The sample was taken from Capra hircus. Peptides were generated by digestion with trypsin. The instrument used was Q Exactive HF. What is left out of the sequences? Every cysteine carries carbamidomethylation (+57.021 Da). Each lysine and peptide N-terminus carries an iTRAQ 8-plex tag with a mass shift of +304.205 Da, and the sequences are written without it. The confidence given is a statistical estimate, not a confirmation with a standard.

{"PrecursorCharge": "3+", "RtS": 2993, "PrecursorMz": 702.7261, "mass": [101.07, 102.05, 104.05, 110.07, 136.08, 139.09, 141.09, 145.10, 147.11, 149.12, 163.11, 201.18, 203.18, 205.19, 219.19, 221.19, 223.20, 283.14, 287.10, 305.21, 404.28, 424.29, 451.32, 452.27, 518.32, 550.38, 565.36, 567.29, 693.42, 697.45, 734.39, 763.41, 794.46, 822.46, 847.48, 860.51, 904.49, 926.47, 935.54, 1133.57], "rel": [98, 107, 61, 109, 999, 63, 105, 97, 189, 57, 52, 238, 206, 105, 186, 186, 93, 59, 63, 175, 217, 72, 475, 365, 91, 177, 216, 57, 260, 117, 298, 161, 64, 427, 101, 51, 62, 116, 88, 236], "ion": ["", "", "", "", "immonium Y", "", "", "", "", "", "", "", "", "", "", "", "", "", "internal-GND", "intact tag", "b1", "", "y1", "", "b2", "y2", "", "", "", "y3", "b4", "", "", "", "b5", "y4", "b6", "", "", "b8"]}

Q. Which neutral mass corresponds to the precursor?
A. 2105.156 Da, obtained as 3 × (m/z − 1.00728).

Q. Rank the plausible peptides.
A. VNTDLGNDLYFVK, 0.99

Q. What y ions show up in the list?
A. y1, y2, y3 and y4.

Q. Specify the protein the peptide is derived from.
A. RNA polymerase-associated protein LEO1 (LEO1, A0A452EKI6), residues 367 to 379.

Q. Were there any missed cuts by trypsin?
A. No missed cleavages.